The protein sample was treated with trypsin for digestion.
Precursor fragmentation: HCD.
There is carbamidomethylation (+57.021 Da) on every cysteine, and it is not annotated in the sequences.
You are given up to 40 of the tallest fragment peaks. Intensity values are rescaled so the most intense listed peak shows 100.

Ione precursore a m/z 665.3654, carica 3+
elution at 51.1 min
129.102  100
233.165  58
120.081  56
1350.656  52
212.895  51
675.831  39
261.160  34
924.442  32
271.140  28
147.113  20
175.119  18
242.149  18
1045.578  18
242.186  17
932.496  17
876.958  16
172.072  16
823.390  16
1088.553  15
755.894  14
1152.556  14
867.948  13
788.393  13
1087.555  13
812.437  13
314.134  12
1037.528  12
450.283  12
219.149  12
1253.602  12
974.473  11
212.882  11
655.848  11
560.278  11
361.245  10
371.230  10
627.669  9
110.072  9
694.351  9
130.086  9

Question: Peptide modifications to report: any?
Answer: None.

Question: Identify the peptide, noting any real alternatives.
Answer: LKEIAEHQLEEALETLK, 0.99

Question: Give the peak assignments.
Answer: y1 147.11 | y3 361.25 | y8 932.50 | y9 1045.58 | y11(2+) 655.85 | y13(2+) 755.89 | y14(2+) 812.44 | y15(2+) 876.96 | y16(3+) 627.67 | b2 242.19 | b3 371.23 | b15(2+) 867.95 | y1-H2O 129.10 | y1-NH3 130.09 | immonium H 110.07
Likely interfering peptide: LFVGNLPTDITEEDFKR (3+, m/z 665.35): y1 175.12 | b2 261.16 | y3 450.28 | y5 694.35 | y6 823.39 | y7 924.44 | y8 1037.53 | y9 1152.56 | y10 1253.60 | y11 1350.66